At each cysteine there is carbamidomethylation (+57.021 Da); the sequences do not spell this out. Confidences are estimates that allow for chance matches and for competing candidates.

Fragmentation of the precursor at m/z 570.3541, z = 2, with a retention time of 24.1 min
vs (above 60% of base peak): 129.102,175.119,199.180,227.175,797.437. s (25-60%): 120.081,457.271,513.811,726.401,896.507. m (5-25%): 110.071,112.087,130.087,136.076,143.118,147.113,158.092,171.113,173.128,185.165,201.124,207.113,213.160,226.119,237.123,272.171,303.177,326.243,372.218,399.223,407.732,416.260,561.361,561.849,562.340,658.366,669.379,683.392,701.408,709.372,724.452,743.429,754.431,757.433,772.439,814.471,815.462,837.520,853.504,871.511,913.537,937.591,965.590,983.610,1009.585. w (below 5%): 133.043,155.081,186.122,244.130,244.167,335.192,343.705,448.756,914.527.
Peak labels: 175.119 -> y(1) +R; 303.177 -> y(2) +Q; 416.260 -> y(3) +I; 343.705 -> y(5)^2+ +NR; 743.429 -> y(6) +G; 372.218 -> y(6)^2+; 814.471 -> y(7) +A; 407.732 -> y(7)^2+; 913.537 -> y(8) +V; 457.271 -> y(8)^2+; 513.811 -> y(9)^2+ +L; 227.175 -> b(2) +LL; 326.243 -> b(3) +V; 724.452 -> b(7); 837.520 -> b(8) +I; 965.590 -> b(9) +Q; 158.092 -> y(1)-17; 669.379 -> y(5)-17; 335.192 -> y(5)-17^2+; 726.401 -> y(6)-17; 797.437 -> y(7)-17; 399.223 -> y(7)-17^2+; 896.507 -> y(8)-17; 448.756 -> y(8)-17^2+; 1009.585 -> y(9)-17; 199.180 -> a(2); 937.591 -> a(9); 561.849 -> precursor-17^2+; 143.118 -> int VA-28; 171.113 -> int VA; 185.165 -> int LV-28; 213.160 -> int LV; 112.087 -> Imm-R-17
Potential peptides:
1. LLVAGNRIQR	0.99
PTMs: none | Formula: C49H90N18O13 | Calculated monoisotopic mass: 1138.6935 Da | Precursor mass error: +0.2 ppm | Share of listed intensity explained: 69% | Stretches of unproven order: N6-R7

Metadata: Conditions of this sample: run type: standard. Fragmentation = HCD. Sample: chemically synthesised peptides.